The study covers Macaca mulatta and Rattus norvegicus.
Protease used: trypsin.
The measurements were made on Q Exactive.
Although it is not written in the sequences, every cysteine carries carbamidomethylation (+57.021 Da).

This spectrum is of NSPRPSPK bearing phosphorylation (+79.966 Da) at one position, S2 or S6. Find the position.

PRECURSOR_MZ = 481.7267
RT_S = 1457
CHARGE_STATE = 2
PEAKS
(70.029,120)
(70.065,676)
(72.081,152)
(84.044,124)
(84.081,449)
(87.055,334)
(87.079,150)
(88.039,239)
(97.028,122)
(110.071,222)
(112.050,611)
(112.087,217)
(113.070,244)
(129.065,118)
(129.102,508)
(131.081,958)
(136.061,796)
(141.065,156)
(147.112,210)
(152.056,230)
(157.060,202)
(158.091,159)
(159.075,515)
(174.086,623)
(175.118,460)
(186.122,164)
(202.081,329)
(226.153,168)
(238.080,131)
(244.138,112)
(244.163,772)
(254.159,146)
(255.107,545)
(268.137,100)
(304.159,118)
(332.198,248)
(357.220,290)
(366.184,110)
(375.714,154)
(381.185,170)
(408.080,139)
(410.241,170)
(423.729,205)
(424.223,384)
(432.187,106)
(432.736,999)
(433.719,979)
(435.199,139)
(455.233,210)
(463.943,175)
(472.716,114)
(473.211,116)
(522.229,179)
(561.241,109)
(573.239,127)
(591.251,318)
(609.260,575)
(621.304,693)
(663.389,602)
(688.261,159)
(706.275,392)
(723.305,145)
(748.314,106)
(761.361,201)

Result: site S6, NSPRPS[Phospho]PK. There is a fit between b2 at 202.081, b4 at 455.233 and y6 at 761.361 and S6, and none between b2 at 202.081, b4 at 455.233 and y6 at 761.361 and S2.

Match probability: 0.99
Ions assigned: y1 = 147.112, y2 = 244.163, y6 = 761.361, y6^2+ = 381.185, b2 = 202.081, b4 = 455.233, y1-H2O = 129.102, y2-H2O = 226.153, y4-H3PO4 = 410.241, y6-H3PO4 = 663.389, y6-H3PO4^2+ = 332.198, y7-H3PO4^2+ = 375.714, b6-H3PO4 = 621.304, a1 = 87.055, a2 = 174.086, precursor-H3PO4^2+ = 432.736, precursor-H2O^2+ = 472.716, precursor-NH3^2+ = 473.211, imm(P) = 70.065, imm(K-NH3) = 84.081, imm(R-NH3) = 112.087